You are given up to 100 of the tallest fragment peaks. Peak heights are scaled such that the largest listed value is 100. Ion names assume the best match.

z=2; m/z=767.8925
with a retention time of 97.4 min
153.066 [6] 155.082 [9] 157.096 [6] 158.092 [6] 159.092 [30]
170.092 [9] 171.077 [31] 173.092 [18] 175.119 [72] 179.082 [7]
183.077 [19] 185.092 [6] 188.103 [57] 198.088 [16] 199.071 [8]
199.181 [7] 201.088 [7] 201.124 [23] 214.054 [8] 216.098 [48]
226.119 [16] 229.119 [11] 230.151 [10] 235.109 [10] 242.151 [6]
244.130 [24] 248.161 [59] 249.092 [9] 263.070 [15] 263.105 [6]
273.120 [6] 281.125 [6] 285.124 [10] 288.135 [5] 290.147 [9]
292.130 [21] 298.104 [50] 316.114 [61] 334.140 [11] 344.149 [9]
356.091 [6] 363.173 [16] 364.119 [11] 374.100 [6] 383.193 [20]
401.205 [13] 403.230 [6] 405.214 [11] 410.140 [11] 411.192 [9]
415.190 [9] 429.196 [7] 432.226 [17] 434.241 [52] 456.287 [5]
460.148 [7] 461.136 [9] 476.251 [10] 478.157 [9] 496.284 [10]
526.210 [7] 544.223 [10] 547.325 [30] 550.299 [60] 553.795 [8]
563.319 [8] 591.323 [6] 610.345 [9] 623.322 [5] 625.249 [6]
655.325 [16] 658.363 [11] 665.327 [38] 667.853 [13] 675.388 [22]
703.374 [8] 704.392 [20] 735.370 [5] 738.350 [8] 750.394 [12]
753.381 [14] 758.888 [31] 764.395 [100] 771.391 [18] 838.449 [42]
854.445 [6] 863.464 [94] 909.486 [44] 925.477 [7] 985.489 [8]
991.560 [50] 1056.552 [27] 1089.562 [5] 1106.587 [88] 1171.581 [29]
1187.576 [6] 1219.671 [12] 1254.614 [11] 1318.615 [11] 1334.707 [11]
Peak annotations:
764.40	y6
863.46	y7
1106.59	y9
175.12	y1
316.11	b3
550.30	y4
991.56	y8
298.10	b3-18
665.33	y5
758.89	p-18^2+
244.13	internal DK
201.12	internal DI-28
183.08	b2-18
173.09	a2
771.39	b7
753.38	b7-18
401.21	a4
667.85	y11^2+
1219.67	y10
1334.71	y11
229.12	internal DI
544.22	b5
496.28	y8^2+
235.11	internal DF-28
344.15	internal DID
290.15	y2
610.35	y10^2+
411.19	b4-18
703.37	y12^2+
553.80	y9^2+
985.49	b9
526.21	b5-18
201.09	b2
429.20	b4
263.11	internal DF
273.12	y2-17
403.23	y3
158.09	y1-17
1089.56	y9-17
623.32	b11^2+
Candidate sequences: {"EADIDKVVDFIDR": "99%"}
Formula: C67H107N17O24; Error: +1.9 ppm; Intensity explained: 51%; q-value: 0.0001; From protein: Serine hydroxymethyltransferase (692975, Q2F5L3); Residues: 398-410; Protein's organism: Bombyx mori; Order not fixed by the main ion series: none
Further peaks fit a co-eluting peptide: NTM[Oxidation]DFAYQLWTK (2+), giving b2 216.10, y2 248.16, y3 434.24, y4 547.33, y5 675.39, y6 838.45, y7 909.49, y8 1056.55, y9 1171.58, y10 1318.62

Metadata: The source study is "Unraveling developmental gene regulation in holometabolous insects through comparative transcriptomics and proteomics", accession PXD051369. Species sampled: Bombyx mori. Cleavage enzyme: trypsin. Spectra were acquired by HCD fragmentation; the instrument was Orbitrap Exploris 480.